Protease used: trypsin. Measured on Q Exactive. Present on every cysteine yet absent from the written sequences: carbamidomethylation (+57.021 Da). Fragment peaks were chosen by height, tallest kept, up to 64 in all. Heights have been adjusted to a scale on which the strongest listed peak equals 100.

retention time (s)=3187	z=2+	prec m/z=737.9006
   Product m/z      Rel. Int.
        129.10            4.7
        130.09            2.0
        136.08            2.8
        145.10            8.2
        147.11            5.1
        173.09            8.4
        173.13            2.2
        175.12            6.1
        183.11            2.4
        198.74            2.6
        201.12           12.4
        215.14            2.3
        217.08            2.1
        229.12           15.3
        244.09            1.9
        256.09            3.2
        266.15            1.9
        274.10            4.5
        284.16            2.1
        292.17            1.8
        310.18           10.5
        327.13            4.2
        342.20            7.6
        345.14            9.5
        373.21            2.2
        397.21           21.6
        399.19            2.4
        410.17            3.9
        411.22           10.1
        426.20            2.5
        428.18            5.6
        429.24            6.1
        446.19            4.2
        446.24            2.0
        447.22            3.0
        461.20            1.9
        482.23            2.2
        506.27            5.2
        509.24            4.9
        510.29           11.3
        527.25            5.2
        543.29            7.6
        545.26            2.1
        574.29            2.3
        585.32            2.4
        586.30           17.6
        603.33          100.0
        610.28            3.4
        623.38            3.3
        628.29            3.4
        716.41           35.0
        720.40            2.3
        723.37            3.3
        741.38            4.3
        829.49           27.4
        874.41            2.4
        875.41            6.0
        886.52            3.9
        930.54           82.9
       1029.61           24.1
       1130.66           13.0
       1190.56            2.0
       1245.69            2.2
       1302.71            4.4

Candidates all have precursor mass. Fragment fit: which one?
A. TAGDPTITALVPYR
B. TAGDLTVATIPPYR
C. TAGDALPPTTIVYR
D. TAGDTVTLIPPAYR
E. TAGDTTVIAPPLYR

The peptide is TAGDTVTLIPPAYR (D). The counts of b and y ions that match are 6 for A, 6 for B, 7 for C, 14 for D and 10 for E.

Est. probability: 99%
Marked peaks:
* 136.08 = Y immonium
* 145.10 = a2
* 173.09 = b2
* 173.13 = internal-TV-CO
* 175.12 = y1
* 183.11 = internal-TV-H2O
* 201.12 = internal-TV
* 215.14 = internal-TL
* 217.08 = internal-DT
* 244.09 = internal-AGD
* 256.09 = internal-GDT-H2O
* 266.15 = internal-PPA
* 274.10 = internal-GDT
* 327.13 = b4-H2O
* 345.14 = b4
* 428.18 = b5-H2O
* 446.19 = b5
* 506.27 = y4
* 527.25 = b6-H2O
* 545.26 = b6
* 586.30 = y5-NH3
* 603.33 = y5
* 628.29 = b7-H2O
* 716.41 = y6
* 741.38 = b8-H2O
* 829.49 = y7
* 930.54 = y8
* 1029.61 = y9
* 1130.66 = y10
* 1245.69 = y11
* 1302.71 = y12